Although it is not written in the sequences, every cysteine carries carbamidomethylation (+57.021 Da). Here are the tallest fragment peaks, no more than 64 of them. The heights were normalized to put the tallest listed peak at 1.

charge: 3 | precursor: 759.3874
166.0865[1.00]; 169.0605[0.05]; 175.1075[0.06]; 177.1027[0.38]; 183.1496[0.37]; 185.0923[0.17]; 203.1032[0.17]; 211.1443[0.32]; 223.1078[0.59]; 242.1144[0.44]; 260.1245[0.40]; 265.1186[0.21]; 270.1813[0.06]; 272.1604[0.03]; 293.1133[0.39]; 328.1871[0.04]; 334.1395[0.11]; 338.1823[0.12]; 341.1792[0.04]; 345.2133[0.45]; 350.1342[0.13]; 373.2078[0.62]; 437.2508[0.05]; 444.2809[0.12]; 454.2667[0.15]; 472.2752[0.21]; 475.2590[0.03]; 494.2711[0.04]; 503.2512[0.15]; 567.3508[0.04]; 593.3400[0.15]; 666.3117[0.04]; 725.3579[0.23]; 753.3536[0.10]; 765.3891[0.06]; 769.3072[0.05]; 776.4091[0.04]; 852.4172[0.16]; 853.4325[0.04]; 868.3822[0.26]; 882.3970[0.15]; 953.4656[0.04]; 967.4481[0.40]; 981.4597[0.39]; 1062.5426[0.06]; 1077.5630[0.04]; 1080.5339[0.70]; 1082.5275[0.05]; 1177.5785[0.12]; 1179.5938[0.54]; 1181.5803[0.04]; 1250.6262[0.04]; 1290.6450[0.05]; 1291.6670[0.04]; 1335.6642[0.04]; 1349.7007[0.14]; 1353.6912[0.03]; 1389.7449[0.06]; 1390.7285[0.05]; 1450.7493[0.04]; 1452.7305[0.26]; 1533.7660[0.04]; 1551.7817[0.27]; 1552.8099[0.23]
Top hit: TTGIVLDSGDGVTHVVPIYEGF
Estimated probability: 0.90
Intensity explained: 62%
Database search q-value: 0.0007
Cleavage: one end was not made by the enzyme
Residues whose order the peaks leave open: L6-H14, P17-E20
Peaks accounted for:
166.0865[1.00] [y1+]; 169.0605[0.05] [?]; 175.1075[0.06] [a2+]; 177.1027[0.38] [?]; 183.1496[0.37] [int(PI-CO)]; 185.0923[0.17] [b2-H2O+]; 203.1032[0.17] [b2+]; 211.1443[0.32] [int(PI)]; 223.1078[0.59] [y2+]; 242.1144[0.44] [b3-H2O+]; 260.1245[0.40] [b3+]; 265.1186[0.21] [int(YE-CO)]; 270.1813[0.06] [int(GIV)]; 272.1604[0.03] [int(TGI)]; 293.1133[0.39] [int(YE)]; 328.1871[0.04] [int(VLD)]; 334.1395[0.11] [y3-H2O+]; 338.1823[0.12] [int(VTH)]; 341.1792[0.04] [?]; 345.2133[0.45] [a4+]; 350.1342[0.13] [int(YEG)]; 373.2078[0.62] [b4+]; 437.2508[0.05] [int(VTHV)]; 444.2809[0.12] [a5+]; 454.2667[0.15] [b5-H2O+]; 472.2752[0.21] [b5+]; 475.2590[0.03] [?]; 494.2711[0.04] [?]; 503.2512[0.15] [int(PIYE)]; 567.3508[0.04] [b6-H2O+]; 593.3400[0.15] [?]; 666.3117[0.04] [?]; 725.3579[0.23] [y6+]; 753.3536[0.10] [?]; 765.3891[0.06] [?]; 769.3072[0.05] [?]; 776.4091[0.04] [b16++]; 852.4172[0.16] [?]; 853.4325[0.04] [?]; 868.3822[0.26] [?]; 882.3970[0.15] [?]; 953.4656[0.04] [?]; 967.4481[0.40] [?]; 981.4597[0.39] [?]; 1062.5426[0.06] [?]; 1077.5630[0.04] [?]; 1080.5339[0.70] [?]; 1082.5275[0.05] [?]; 1177.5785[0.12] [?]; 1179.5938[0.54] [?]; 1181.5803[0.04] [?]; 1250.6262[0.04] [?]; 1290.6450[0.05] [?]; 1291.6670[0.04] [?]; 1335.6642[0.04] [b14-H2O+]; 1349.7007[0.14] [?]; 1353.6912[0.03] [b14+]; 1389.7449[0.06] [?]; 1390.7285[0.05] [?]; 1450.7493[0.04] [?]; 1452.7305[0.26] [b15+]; 1533.7660[0.04] [b16-H2O+]; 1551.7817[0.27] [b16+]; 1552.8099[0.23] [?]

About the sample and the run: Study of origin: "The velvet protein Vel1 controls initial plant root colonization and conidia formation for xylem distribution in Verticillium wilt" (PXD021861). Taxonomy: Verticillium dahliae JR2. Conditions of this sample: strain: JR2; material: mycelium; medium: potato dextrose medium; time: 72 h growth; extract: GFP-Trap affinity pull-down. Digestion: trypsin. Mass spectrometer used: Q Exactive HF. Note that fragments of known charge are reported as if singly charged.